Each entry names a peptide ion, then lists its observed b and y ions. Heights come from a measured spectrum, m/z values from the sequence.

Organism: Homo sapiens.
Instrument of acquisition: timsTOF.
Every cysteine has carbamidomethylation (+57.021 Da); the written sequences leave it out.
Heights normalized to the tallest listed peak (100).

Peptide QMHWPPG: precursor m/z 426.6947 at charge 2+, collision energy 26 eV
270.1448	51	y3
397.1653	100	b3
583.2446	45	b4
593.2831	38	y5
680.2973	43	b5
724.3235	40	y6

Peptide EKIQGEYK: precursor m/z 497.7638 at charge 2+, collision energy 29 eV
258.1448	11	b2
310.1761	24	y2
371.2289	23	b3
439.2187	6	y3
496.2402	38	y4
499.2875	12	b4
556.3090	11	b5
624.2988	39	y5
685.3515	10	b6
737.3828	100	y6
848.4149	6	b7
865.4778	7	y7

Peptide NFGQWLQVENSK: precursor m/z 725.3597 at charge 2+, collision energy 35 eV
262.1186	47	b2
319.1401	31	b3
348.1877	62	y3
447.1987	100	b4
477.2303	70	y4
576.2988	75	y5
633.2780	18	b5
704.3574	76	y6
746.3621	25	b6
817.4414	33	y7
874.4206	23	b7
1003.5207	46	y8
1131.5793	23	y9
1188.6007	61	y10

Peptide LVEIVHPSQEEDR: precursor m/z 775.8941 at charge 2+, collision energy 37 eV
290.1459	86	y2
342.2024	54	b3
419.1885	42	y3
455.2864	69	b4
554.3548	36	b5
691.4138	100	b6
860.3745	60	y7
875.4985	59	b8
997.4333	61	y8
1096.5018	50	y9
1209.5858	31	y10

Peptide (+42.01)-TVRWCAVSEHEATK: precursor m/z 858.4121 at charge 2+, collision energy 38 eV
585.2991	51	y5
714.3417	60	y6
801.3737	77	y7
816.3821	100	b6
900.4421	49	y8
915.4506	79	b7
1131.5099	35	y10
1131.5251	88	b9
1317.5892	60	y11
1397.6267	46	b11

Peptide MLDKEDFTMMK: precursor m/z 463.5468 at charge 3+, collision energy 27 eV
245.1318	20	b2
278.1533	37	y2
409.1938	40	y3
510.2415	35	y4
515.2408	31	y8^2+
556.2436	37	b9^2+
572.7543	52	y9^2+
617.2963	22	b5
629.2963	100	y10^2+
657.3099	28	y5
732.3232	18	b6
772.3368	49	y6
879.3917	21	b7
901.3794	32	y7
980.4393	23	b8
1144.5013	16	y9

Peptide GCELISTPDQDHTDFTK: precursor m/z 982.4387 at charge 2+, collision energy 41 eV
347.1020	86	b3
460.1860	44	b4
573.2701	100	b5
660.3021	42	b6
761.3498	42	b7
973.4295	69	b9
991.4479	45	y8
1203.5277	62	y10
1304.5753	34	y11
1391.6074	32	y12
1454.6216	37	b13
1504.6914	36	y13

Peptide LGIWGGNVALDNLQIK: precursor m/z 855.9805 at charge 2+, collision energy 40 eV
260.1969	35	y2
284.1969	19	b3
470.2762	82	b4
501.3395	36	y4
527.2977	24	b5
584.3191	45	b6
615.3824	16	y5
698.3621	56	b7
730.4094	88	y6
797.4305	37	b8
843.4935	42	y7
868.4676	26	b9
914.5306	62	y8
981.5516	27	b10
1013.5990	25	y9
1096.5786	13	b11
1127.6418	21	y10
1184.6633	29	y11
1241.6848	100	y12
1323.7056	23	b13
1427.7642	19	y13
1451.7642	11	b14
1597.8696	34	y15

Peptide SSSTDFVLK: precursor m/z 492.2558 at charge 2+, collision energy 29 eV
260.1969	61	y2
359.2653	86	y3
506.3337	32	y4
621.3607	46	y5
722.4083	69	y6
724.3148	61	b7
809.4404	100	y7
896.4724	42	y8

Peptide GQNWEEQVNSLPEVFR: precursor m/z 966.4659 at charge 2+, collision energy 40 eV
300.1302	12	b3
322.1874	16	y2
421.2558	10	y3
486.2096	8	b4
550.2984	5	y4
615.2521	8	b5
647.3511	100	y5
744.2947	12	b6
760.4352	15	y6
847.4672	12	y7
872.3533	21	b7
961.5101	32	y8
971.4218	19	b8
1060.5786	6	y9
1085.4647	8	b9
1172.4967	5	b10
1188.6372	5	y10
1285.5808	10	b11
1317.6797	8	y11
1446.7223	4	y12
1632.8016	6	y13

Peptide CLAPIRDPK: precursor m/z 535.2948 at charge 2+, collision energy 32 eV
244.1656	76	y2
274.1220	94	b2
345.1591	74	b3
515.2936	33	y4
628.3777	55	y5
725.4304	98	y6
796.4676	45	y7
826.4240	100	b7
909.5516	24	y8
923.4767	45	b8

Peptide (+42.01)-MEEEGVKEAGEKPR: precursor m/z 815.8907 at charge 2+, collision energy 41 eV
272.1717	36	y2
303.1009	79	b2
400.2667	48	y3
432.1435	70	b3
561.1861	57	b4
586.3307	63	y5
618.2076	46	b5
657.3679	44	y6
717.2760	68	b6
786.4105	36	y7
845.3710	100	b7
914.5054	31	y8
974.4135	77	b8
1013.5738	31	y9
1070.5953	27	y10
1199.6378	41	y11
1359.6096	23	b12

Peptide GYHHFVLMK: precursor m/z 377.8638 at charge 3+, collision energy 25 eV
278.1533	42	y2
321.6428	86	b5^2+
358.1510	63	b3
371.1770	75	b6^2+
391.2374	59	y3
456.2496	100	y7^2+
490.3058	32	y4
495.2099	59	b4
637.3742	25	y5
642.2783	42	b5
741.3467	63	b6
774.4331	64	y6
854.4308	56	b7

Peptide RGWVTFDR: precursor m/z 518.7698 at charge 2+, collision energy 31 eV
400.2092	23	b3
499.2776	69	b4
538.2620	100	y4
600.3253	54	b5
637.3304	43	y5
747.3937	30	b6
823.4097	46	y6
862.4206	54	b7
880.4312	86	y7